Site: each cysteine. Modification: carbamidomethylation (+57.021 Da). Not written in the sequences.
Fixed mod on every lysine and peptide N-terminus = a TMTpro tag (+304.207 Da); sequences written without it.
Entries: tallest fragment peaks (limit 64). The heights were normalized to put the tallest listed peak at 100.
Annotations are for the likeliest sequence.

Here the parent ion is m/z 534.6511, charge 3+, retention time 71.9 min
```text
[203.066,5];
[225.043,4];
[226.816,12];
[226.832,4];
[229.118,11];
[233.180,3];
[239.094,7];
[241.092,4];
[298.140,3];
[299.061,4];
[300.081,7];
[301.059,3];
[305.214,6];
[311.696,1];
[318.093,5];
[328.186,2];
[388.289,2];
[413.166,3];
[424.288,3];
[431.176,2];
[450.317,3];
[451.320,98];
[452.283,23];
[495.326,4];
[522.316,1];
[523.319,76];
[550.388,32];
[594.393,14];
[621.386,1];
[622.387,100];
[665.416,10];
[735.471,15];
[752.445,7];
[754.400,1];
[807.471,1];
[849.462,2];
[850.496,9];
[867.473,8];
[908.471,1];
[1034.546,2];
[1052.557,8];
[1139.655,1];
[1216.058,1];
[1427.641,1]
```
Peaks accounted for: y1 = 451.320, y2 = 550.388, y3 = 665.416, y4 = 752.445, y5 = 867.473, b1 = 452.283, b2 = 523.319, b3 = 622.387, b4 = 735.471, b5 = 850.496, b7 = 1052.557, y5-18 = 849.462, b7-18 = 1034.546, a1 = 424.288, a2 = 495.326, a3 = 594.393, internal-DS = 203.066, internal-ID = 229.118, internal-DSD-18 = 300.081, internal-DSD = 318.093, internal-VID = 328.186, internal-IDSD = 431.176, whole tag = 305.214
Possible sequences:
1. FAVIDSDVK (99%)
Elemental formula: C61[13C]14H122N12[15N]4O21; Intensity explained: 88%; Species: Bdellovibrio bacteriovorus; Measured neutral mass: 1600.931 Da; Order not shown by the fragments: none

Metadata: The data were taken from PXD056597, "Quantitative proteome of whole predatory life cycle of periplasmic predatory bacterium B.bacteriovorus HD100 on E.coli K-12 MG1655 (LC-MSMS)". The sample comes from Bdellovibrio bacteriovorus HD100. Experimental condition: strain: HD100 and K-12 MG1655; material: cell pellet; genotype: wild type; medium: Ca/HEPES buffer. The protein sample was treated with trypsin for digestion. The instrument was Orbitrap Fusion Lumos.